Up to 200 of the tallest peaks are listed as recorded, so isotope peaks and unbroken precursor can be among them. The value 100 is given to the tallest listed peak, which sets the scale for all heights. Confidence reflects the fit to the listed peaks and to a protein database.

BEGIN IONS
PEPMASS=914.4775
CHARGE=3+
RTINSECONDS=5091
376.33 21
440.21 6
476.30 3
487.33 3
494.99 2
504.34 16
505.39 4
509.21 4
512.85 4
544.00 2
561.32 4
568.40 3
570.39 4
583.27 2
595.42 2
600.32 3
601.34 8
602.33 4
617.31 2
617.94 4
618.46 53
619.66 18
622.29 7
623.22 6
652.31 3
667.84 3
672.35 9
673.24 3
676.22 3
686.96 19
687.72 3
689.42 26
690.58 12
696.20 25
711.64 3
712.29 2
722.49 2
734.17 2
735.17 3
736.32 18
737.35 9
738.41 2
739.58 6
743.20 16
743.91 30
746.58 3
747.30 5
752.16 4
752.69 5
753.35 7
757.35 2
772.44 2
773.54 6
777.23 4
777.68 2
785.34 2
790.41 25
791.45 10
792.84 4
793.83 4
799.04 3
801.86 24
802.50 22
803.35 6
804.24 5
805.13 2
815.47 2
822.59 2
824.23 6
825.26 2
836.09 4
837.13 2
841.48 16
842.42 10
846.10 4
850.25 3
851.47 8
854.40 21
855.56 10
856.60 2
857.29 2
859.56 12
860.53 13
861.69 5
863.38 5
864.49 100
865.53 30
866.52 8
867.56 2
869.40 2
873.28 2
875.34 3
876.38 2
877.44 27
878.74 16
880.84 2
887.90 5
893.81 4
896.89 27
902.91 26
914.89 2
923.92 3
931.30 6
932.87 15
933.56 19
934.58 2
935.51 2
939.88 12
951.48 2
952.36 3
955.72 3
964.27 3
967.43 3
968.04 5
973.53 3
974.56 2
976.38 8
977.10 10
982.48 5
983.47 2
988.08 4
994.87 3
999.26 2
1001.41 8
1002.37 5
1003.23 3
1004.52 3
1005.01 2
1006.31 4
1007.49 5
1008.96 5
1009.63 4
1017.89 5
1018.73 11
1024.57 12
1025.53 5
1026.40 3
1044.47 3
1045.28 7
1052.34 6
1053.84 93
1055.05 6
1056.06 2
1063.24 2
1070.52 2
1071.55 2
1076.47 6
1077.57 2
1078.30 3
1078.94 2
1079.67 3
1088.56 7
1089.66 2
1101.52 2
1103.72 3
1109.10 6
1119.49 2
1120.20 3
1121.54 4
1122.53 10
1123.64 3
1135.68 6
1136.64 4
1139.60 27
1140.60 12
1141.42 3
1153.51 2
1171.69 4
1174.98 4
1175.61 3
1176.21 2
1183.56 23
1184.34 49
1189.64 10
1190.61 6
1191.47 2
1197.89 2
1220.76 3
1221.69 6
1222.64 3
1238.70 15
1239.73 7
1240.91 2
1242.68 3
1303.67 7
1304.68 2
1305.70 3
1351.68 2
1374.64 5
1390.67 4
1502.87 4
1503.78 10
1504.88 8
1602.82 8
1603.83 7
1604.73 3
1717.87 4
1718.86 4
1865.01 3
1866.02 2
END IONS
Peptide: (+229.16)-DMFLQPDLNSLVDFSTANQK(+229.16) - 0.99
Calculated monoisotopic mass: 2740.4148 Da
Error: -1.5 ppm
Intensity explained: 51%
Cleavages seen: 16 of 19
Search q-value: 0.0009
Source protein: Myb-binding protein 1A (Mybbp1a, Q7TPV4)
Observed mass: 2740.411 Da
Order taken from the database: D1-M2, F3-L4, P6-D7
Matched peaks: 376.33 y1, 476.30 b2, 504.34 y2, 505.39 y2 isotope, 618.46 y3, 619.66 y3 isotope, 672.35 y4-NH3, 673.24 y4-NH3 isotope, 686.96 b10-H2O²⁺, 689.42 y4, 690.58 y4 isotope, 696.20 b10²⁺, 736.32 b4, 737.35 b4 isotope, 790.41 y5, 791.45 y5 isotope, 801.86 b12²⁺, 859.56 b13²⁺ or y6-H2O, 860.53 y6-NH3, 861.69 y6-NH3 isotope, 864.49 b5, 865.53 b5 isotope, 877.44 y6, 932.87 b14²⁺, 939.88 y15²⁺, 1024.57 y7, 1025.53 y7 isotope, 1053.84 b17-H2O²⁺, 1076.47 b7, 1077.57 b7 isotope, 1122.53 y8-NH3, 1123.64 y8-NH3 isotope, 1139.60 y8, 1140.60 y8 isotope, 1183.56 b19²⁺, 1189.64 b8, 1190.61 b8 isotope, 1238.70 y9, 1239.73 y9 isotope, 1303.67 b9, 1304.68 b9 isotope, 1351.68 y10, 1390.67 b10, 1503.78 b11, 1504.88 b11 isotope, 1602.82 b12, 1603.83 b12 isotope, 1717.87 b13, 1718.86 b13 isotope, 1865.01 b14, 1866.02 b14 isotope

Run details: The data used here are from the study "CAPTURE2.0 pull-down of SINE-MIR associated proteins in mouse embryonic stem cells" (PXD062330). Sample source (organism): Mus musculus. Sample details: strain: embryonic stem cells; material: cells; extract: CAPTURE2.0 biotin pull-down (biotinylated dCas9 with MIR-targeting sgRNAs). The protease here was trypsin. Instrument: Orbitrap Eclipse; fragmentation: CID. MS2 resolution: low (0.5 m/z tolerance).